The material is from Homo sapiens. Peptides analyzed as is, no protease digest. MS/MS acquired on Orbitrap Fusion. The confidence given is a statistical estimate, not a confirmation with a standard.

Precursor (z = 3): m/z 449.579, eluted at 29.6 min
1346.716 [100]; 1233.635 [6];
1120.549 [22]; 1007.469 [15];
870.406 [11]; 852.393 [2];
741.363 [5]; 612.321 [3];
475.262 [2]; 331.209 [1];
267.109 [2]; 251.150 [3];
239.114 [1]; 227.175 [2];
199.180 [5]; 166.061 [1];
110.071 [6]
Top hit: LLLHEEHSRAAA - very high, 99%
Modified residues: none; Formula: C58H95N19O18; Calculated monoisotopic mass: 1345.7102 Da; Backbone bonds with an ion: 7 of 11; From protein: Collagen alpha-1(IV) chain (COL4A1, P02462); Species: Homo sapiens; Measured neutral mass: 1345.715 Da; Residues whose order the peaks leave open: S8-A12
Fragment matches: 1346.716 (prec) | 1120.549 (y10) | 1007.469 (y9) | 870.406 (y8) | 1233.635 (y11) | 110.071 (Imm-H) | 741.363 (y7) | 199.180 (a2) | 612.321 (y6) | 251.150 (LH internal) | 475.262 (y5) | 852.393 (y8-H2O) | 227.175 (b2) | 267.109 (HE internal) | 239.114 (HE-CO internal)